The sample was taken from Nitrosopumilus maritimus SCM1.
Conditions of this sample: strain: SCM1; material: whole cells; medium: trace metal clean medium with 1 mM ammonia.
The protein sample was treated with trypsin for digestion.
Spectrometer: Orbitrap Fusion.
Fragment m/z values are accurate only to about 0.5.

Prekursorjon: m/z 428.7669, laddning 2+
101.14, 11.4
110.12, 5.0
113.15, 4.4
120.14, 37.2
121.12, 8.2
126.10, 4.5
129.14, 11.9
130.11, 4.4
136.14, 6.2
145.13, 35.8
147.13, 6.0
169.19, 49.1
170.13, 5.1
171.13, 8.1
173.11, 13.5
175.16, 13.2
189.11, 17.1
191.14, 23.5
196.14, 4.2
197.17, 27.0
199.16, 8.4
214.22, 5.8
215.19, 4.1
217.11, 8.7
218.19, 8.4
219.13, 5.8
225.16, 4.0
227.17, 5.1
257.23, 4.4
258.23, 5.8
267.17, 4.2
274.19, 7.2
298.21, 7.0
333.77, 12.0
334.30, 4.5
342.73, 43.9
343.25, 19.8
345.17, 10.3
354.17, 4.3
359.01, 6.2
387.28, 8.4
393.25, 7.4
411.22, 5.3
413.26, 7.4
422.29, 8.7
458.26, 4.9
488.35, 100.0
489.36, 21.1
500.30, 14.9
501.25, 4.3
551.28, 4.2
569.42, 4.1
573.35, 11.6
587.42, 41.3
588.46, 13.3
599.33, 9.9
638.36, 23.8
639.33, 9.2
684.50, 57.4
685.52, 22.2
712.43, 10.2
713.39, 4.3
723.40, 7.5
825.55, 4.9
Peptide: TAPVTLVR
Reliability: 0.99
Could also be: none
Molecular formula: C38H69N11O11 | Theoretical neutral mass: 855.5178 Da | Intensity explained: 44% | Bonds covered: 6 of 7 | Observed mass: 855.519 Da
Annotated peaks:
101.14, 11.4 <?>
110.12, 5.0 <?>
113.15, 4.4 <?>
120.14, 37.2 <?>
121.12, 8.2 <?>
126.10, 4.5 <?>
129.14, 11.9 <?>
130.11, 4.4 <?>
136.14, 6.2 <?>
145.13, 35.8 <a2>
147.13, 6.0 <?>
169.19, 49.1 <?>
170.13, 5.1 <?>
171.13, 8.1 <?>
173.11, 13.5 <b2>
175.16, 13.2 <y1>
189.11, 17.1 <?>
191.14, 23.5 <?>
196.14, 4.2 <?>
197.17, 27.0 <?>
199.16, 8.4 <?>
214.22, 5.8 <?>
215.19, 4.1 <?>
217.11, 8.7 <?>
218.19, 8.4 <?>
219.13, 5.8 <?>
225.16, 4.0 <?>
227.17, 5.1 <?>
257.23, 4.4 <y2-NH3>
258.23, 5.8 <?>
267.17, 4.2 <?>
274.19, 7.2 <y2>
298.21, 7.0 <?>
333.77, 12.0 <?>
334.30, 4.5 <?>
342.73, 43.9 <y6++>
343.25, 19.8 <?>
345.17, 10.3 <?>
354.17, 4.3 <?>
359.01, 6.2 <?>
387.28, 8.4 <y3>
393.25, 7.4 <?>
411.22, 5.3 <?>
413.26, 7.4 <?>
422.29, 8.7 <?>
458.26, 4.9 <?>
488.35, 100.0 <y4>
489.36, 21.1 <y4 M+1>
500.30, 14.9 <?>
501.25, 4.3 <?>
551.28, 4.2 <?>
569.42, 4.1 <y5-H2O>
573.35, 11.6 <?>
587.42, 41.3 <y5>
588.46, 13.3 <y5 M+1>
599.33, 9.9 <?>
638.36, 23.8 <?>
639.33, 9.2 <?>
684.50, 57.4 <y6>
685.52, 22.2 <y6 M+1>
712.43, 10.2 <?>
713.39, 4.3 <?>
723.40, 7.5 <?>
825.55, 4.9 <?>